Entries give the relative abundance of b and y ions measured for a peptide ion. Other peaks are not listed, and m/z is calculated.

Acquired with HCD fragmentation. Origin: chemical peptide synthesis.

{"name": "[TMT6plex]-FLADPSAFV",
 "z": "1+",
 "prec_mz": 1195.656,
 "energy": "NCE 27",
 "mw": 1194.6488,
 "mass_to_charge": [377.239, 490.323, 520.277, 561.360, 676.387, 773.440, 819.425, 860.472, 931.509, 1078.577],
 "rel": [50, 80, 30, 110, 999, 10, 10, 40, 120, 110],
 "label": ["b1", "b2", "y5", "b3", "b4", "b5", "y8", "b6", "b7", "b8"]}

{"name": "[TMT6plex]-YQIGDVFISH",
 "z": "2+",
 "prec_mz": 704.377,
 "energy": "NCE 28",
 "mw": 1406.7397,
 "mass_to_charge": [156.077, 243.109, 356.193, 393.234, 503.261, 508.264, 521.292, 602.330, 634.376, 806.425, 905.493, 1015.521, 1052.561, 1165.646, 1252.677],
 "rel": [999, 519, 90, 40, 90, 100, 50, 90, 80, 340, 450, 60, 709, 679, 629],
 "label": ["y1", "y2", "y3", "b1", "y4", "y9 2+", "b2", "y5", "b3", "b5", "b6", "y9", "b7", "b8", "b9"]}

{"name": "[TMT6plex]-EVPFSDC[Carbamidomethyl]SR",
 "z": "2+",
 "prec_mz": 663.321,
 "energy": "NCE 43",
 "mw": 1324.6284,
 "mass_to_charge": [175.119, 262.151, 359.213, 458.281, 537.209, 555.334, 624.241, 702.402, 789.434, 868.362, 904.461, 967.430],
 "rel": [290, 150, 999, 669, 30, 60, 40, 110, 60, 250, 60, 130],
 "label": ["y1", "y2", "b1", "b2", "y4", "b3", "y5", "b4", "b5", "y7", "b6", "y8"]}